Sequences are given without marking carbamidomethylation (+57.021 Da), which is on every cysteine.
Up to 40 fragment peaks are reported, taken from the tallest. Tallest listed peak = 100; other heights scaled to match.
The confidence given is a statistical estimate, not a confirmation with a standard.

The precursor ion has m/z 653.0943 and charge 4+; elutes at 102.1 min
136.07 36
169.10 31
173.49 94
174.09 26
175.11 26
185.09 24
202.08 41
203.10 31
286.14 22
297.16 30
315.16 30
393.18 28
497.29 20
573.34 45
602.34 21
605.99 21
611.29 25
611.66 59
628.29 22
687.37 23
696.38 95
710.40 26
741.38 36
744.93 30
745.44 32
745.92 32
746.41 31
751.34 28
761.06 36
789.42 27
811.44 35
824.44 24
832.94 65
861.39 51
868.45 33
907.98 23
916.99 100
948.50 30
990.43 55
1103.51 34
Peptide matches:
* TTTTTTGLPASSVSTALAHTHPSLTR, fairly high, 90%
PTMs: none; Theoretical neutral mass: 2608.3457 Da; Error: +0.9 ppm; Bond coverage: 11 of 25; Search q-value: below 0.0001; Source protein: Neurobeachin-like protein 2 (Nbeal2, Q6ZQA0); Location: 730-755
Matched peaks: 169.10 (internal PA) | 175.11 (a2) | 185.09 (b2-H2O) | 203.10 (b2) | 286.14 (b3-H2O) | 573.34 (y5) | 602.34 (y11++) | 611.66 (y18+++) | 687.37 (y13-H2O++) | 696.38 (y13++) | 710.40 (y6) | 789.42 (y15++) | 811.44 (y7) | 824.44 (y16-NH3++) | 832.94 (y16++) | 868.45 (y17++) | 907.98 (y18-H2O++) | 916.99 (y18++) | 948.50 (y8)

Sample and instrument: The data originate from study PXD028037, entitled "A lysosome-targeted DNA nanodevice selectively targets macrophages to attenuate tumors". The sample comes from Mus musculus. Digest: trypsin. Acquisition: HCD on Orbitrap Fusion Lumos.